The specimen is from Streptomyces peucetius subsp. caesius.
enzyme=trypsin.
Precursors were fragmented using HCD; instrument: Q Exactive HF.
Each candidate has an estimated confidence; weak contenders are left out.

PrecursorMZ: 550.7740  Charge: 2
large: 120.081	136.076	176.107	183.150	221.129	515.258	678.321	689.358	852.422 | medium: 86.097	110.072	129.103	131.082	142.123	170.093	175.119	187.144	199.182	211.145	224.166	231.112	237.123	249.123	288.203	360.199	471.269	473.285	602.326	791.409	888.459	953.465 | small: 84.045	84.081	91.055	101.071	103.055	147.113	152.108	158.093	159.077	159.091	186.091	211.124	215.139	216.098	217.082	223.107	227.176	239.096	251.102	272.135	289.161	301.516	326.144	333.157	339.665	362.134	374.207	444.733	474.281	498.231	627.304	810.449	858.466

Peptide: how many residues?
It has 9 residues.

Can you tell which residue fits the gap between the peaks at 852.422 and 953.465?
The interval measures 101.043 and matches threonine (T), residue mass 101.048.

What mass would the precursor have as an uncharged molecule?
In daltons, 1099.533, from (m/z − 1.00728) × 2.

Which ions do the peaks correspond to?
84.05: immonium E-H2O
86.10: immonium L/I
120.08: immonium F
136.08: immonium Y
158.09: y(1)-NH3
175.12: y(1)
217.08: int(SE)
221.13: a(2)
223.11: int(YS-CO)
231.11: b(2)-H2O
249.12: b(2)
251.10: int(YS)
272.14: y(2)-NH3
289.16: y(2)
360.20: y(3)
473.29: y(4)
602.33: y(5)
689.36: y(6)
852.42: y(7)
953.47: y(8)

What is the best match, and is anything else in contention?
FTYSEIANR (99%)

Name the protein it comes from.
Protein-export membrane protein SecF (secF, A0ABY6I2W2), residues 228 to 236.

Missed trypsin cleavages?
Zero.

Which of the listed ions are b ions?
b2.

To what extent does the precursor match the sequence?
+3.3 ppm, based on a calculated m/z of 550.7722.